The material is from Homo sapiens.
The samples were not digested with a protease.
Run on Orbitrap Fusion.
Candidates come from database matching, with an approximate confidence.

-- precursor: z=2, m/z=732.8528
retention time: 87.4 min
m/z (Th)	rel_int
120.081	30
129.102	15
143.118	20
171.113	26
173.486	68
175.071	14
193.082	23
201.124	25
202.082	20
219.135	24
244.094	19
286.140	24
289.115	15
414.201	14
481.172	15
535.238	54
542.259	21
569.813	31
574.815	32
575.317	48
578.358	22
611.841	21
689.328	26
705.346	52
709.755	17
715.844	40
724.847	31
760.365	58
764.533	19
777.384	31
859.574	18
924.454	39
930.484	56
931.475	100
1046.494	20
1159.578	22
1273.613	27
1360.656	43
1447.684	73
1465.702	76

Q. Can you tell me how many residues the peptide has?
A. Its length is 14 residues.

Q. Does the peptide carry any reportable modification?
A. No.

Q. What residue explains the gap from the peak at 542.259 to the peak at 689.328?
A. The difference is 147.069, which corresponds to phenylalanine (F), residue mass 147.068.

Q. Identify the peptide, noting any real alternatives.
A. GLDQQFAGLDLNSS (0.99)

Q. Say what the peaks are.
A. 193.082 (y2 +SS); 535.238 (y5 +DLN); 705.346 (y7 +GL); 171.113 (b2 +GL); 286.140 (b3 +D); 414.201 (b4 +Q); 542.259 (b5 +Q); 689.328 (b6 +F); 760.365 (b7 +A); 175.071 (y2-18); 289.115 (y3-18); 143.118 (a2); 120.081 (imm(F))